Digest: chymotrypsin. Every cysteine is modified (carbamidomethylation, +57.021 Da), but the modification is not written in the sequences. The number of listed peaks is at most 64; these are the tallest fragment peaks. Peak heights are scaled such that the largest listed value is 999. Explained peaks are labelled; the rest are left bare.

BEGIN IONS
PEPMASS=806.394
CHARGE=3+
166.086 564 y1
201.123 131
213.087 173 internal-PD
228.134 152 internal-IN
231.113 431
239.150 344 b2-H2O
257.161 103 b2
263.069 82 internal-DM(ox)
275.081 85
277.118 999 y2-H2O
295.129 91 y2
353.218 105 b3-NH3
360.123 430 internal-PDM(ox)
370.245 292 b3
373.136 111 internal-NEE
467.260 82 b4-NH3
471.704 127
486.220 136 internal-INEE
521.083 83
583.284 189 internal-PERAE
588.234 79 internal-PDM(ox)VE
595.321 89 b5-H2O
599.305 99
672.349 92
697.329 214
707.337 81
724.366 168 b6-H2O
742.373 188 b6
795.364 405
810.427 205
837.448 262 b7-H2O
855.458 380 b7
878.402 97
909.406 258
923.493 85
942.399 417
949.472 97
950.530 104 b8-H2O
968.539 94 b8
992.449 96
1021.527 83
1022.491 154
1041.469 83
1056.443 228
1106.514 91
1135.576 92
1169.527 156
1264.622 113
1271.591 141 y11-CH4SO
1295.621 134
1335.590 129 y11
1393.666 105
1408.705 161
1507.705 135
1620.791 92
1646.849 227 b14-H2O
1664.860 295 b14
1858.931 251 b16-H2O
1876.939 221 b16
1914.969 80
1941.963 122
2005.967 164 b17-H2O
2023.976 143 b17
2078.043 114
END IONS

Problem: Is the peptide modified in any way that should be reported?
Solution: Yes, the peptide carries oxidation on M17.

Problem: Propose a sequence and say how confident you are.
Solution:
  QKINEEIINPERAEPDM(ox)VEF | 99%